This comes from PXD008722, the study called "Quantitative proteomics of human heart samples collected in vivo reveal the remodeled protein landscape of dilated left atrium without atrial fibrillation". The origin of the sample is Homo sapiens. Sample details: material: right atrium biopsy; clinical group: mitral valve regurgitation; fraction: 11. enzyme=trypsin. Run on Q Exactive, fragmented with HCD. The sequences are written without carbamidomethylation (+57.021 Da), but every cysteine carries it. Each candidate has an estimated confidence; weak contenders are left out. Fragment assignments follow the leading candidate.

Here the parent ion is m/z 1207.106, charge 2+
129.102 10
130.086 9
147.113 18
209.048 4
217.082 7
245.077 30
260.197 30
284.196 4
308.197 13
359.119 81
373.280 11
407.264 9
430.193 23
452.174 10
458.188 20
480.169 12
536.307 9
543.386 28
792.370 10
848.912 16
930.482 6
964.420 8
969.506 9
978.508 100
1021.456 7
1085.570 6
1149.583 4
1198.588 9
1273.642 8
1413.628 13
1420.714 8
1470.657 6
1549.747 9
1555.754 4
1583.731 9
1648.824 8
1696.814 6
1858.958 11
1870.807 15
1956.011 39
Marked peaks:
129.10: y1-H2O
130.09: y1-NH3
147.11: y1
217.08: a2
245.08: b2
260.20: y2
284.20: int(GLI)
308.20: int(PPI)
359.12: b3
373.28: y3
407.26: int(VPPI)
430.19: a4
458.19: b4
536.31: int(PPIVE)
543.39: y5
969.51: y17-H2O 2+
978.51: y17 2+
1149.58: y20 2+
1198.59: precursor-NH3 2+
1273.64: y11
1420.71: y12
1549.75: y13
1648.82: y14
1858.96: y16
1870.81: b16
1956.01: y17
Assignment: DENVPPIVEFGPEYFDGLIIK and a sodium ion in place of a proton (+21.982 Da), position not fixed by the fragments - 0.90
Protein: Titin (TTN, Q8WZ42) | Taxon: Homo sapiens